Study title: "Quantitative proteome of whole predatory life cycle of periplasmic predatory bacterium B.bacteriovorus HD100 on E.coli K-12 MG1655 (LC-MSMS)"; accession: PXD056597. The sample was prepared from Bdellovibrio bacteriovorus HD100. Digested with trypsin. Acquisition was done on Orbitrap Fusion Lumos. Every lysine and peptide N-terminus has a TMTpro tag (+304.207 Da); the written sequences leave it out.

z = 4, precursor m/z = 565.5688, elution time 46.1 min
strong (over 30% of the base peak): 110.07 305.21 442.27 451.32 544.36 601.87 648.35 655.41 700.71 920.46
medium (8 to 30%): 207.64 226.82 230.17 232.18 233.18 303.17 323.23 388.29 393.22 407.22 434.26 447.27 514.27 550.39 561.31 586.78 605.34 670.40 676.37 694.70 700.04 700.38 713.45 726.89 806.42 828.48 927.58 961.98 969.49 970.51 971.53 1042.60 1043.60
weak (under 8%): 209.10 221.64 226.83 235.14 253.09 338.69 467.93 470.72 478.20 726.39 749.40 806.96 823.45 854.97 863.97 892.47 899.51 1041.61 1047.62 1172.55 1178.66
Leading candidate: EVDTGNHDKGFK
Confidence: 0.99
Competing matches: none
Theoretical neutral mass: 2258.2477 Da
Mass error: -0.7 ppm
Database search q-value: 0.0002
From protein: Protein-export membrane protein SecF (secF, Q6MKZ3)
Organism: Bdellovibrio bacteriovorus
Identified fragments: {"imm H": 110.07, "internal HD": 253.09, "whole tag": 305.21, "b1": 434.26, "y6^3": 447.27, "y1": 451.32, "y4^2": 544.36, "precursor-NH3^4": 561.31, "b8^2": 586.78, "y5^2": 601.87, "b3": 648.35, "y3": 655.41, "y6^2": 670.40, "b4": 749.40, "b5": 806.42, "y10-H2O^2": 854.97, "y10^2": 863.97, "a6": 892.47, "b6": 920.46, "b8": 1172.55}